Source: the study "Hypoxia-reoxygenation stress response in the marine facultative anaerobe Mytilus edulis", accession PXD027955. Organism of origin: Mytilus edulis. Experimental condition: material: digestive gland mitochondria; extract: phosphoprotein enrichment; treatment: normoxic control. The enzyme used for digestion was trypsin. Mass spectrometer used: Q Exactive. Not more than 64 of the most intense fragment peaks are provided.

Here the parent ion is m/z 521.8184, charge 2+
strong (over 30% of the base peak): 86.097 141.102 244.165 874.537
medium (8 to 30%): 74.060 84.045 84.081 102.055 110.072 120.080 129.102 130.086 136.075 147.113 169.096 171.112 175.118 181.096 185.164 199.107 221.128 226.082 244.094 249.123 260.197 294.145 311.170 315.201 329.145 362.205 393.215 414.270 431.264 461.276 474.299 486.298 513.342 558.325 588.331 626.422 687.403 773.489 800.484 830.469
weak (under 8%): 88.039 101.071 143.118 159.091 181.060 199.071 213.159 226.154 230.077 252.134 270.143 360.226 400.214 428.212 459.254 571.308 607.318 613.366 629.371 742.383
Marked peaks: 74.060 Imm-T; 84.081 Imm-K-NH3; 86.097 Imm-L/I; 120.080 Imm-F; 129.102 y1-H2O+; 130.086 y1-NH3+; 141.102 a2+; 143.118 int. VA-CO; 147.113 y1+; 169.096 b2+; 171.112 int. VA; 181.096 int. PT-H2O; 185.164 int. LV-CO; 199.107 int. PT; 213.159 int. LV; 221.128 int. TF-CO; 226.154 y2-H2O+; 244.165 y2+; 249.123 int. TF; 252.134 b3-H2O+; 270.143 b3+; 315.201 y3+; 360.226 int. FLV; 362.205 int. TFL; 414.270 y4+; 461.276 int. TFLV; 486.298 y9++; 513.342 y5+; 558.325 int. PTFLV; 626.422 y6+; 773.489 y7+; 874.537 y8+
Interpretation: APTFLVVAPK (secure)
Modified residues: none | Chemical formula: C51H83N11O12 | Calculated mass: 1041.6223 Da | Mass error: -0.0 ppm | Taxon: Mytilus edulis | Observed mass: 1041.622 Da | Order not shown by the fragments: none